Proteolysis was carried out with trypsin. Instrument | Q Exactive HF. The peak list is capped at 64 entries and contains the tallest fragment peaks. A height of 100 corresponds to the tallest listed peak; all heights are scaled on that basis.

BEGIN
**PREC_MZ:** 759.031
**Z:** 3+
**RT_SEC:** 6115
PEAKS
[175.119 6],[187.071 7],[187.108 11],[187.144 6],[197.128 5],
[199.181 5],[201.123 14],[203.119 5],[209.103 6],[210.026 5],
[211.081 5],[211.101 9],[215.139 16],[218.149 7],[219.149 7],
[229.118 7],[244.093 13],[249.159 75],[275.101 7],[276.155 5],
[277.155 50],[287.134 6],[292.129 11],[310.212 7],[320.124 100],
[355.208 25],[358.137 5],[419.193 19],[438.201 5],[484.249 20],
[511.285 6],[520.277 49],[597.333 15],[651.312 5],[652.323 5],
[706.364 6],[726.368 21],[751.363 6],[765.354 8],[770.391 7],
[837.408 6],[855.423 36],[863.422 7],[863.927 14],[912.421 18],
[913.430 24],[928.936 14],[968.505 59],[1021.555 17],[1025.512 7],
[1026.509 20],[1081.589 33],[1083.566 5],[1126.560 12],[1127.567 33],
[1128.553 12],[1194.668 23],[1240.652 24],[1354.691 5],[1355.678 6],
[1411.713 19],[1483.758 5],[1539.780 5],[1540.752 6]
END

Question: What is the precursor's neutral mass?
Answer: The value is 2274.071 Da, the product of (m/z − 1.00728) and 3.

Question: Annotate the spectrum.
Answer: 187.071: GE internal, 201.123: y2-NH3, 209.103: HA internal, 218.149: y2, 244.093: GEG internal, 292.129: a3, 320.124: b3, 355.208: y3, 419.193: b4, 484.249: y4, 597.333: y5, 706.364: y12(2+), 726.368: y6, 770.391: y14(2+), 837.408: y7-H2O, 855.423: y7, 863.422: y16(2+), 863.927: y16(2+) iso1, 928.936: y17(2+), 968.505: y8, 1081.589: y9, 1194.668: y10, 1354.691: y11, 1411.713: y12, 1539.780: y14

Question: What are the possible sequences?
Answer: DGFVMGEGAGC(cam)LILEELEHAK - 0.99

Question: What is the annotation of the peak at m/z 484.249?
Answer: mz=484.249; ion=y4; description=the last 4 residues (EHAK), charge 1+

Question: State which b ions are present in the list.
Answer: b3 and b4.

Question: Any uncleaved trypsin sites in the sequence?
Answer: Missed sites: 0.